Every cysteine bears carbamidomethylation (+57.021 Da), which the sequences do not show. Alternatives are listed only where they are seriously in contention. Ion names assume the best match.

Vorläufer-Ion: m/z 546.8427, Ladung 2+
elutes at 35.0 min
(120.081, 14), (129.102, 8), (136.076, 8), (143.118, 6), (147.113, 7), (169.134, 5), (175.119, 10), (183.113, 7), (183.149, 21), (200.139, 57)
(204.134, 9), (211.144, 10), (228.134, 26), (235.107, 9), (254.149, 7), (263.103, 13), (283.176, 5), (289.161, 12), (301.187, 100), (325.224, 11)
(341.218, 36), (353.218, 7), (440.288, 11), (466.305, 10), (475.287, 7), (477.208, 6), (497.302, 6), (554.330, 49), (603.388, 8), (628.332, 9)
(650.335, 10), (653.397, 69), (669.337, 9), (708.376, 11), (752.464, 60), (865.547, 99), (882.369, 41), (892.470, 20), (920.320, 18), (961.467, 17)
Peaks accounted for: 129.102 y1-H2O, 147.113 y1, 200.139 a2, 204.134 y2, 228.134 b2, 254.149 internal-VGP, 283.176 y3-H2O, 301.187 y3, 341.218 b3, 353.218 internal-VVGP, 440.288 b4, 497.302 y5, 554.330 y6, 653.397 y7, 752.464 y8, 865.547 y9
Match: NILVVGPVPGK (99%)
Mods: none
Calculated mass: 1091.6703 Da
Share of listed intensity explained: 65%
Bond coverage: 8 of 10
Protein match: Cytochrome f (petA, P23577)
Residues: 142-152
Precursor neutral mass: 1091.671 Da
Residues whose order the peaks leave open: N1-I2, P7-V8

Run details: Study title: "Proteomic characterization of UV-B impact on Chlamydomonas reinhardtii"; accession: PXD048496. Source species: Chlamydomonas reinhardtii. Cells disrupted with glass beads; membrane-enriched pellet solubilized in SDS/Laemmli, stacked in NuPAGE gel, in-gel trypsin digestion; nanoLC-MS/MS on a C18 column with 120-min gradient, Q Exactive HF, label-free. Recorded for this sample: material: cells, membrane-enriched pellet; treatment: UV-B; time: 16 h; medium: High Salt Medium. For digestion, trypsin was used. Recorded on Q Exactive HF.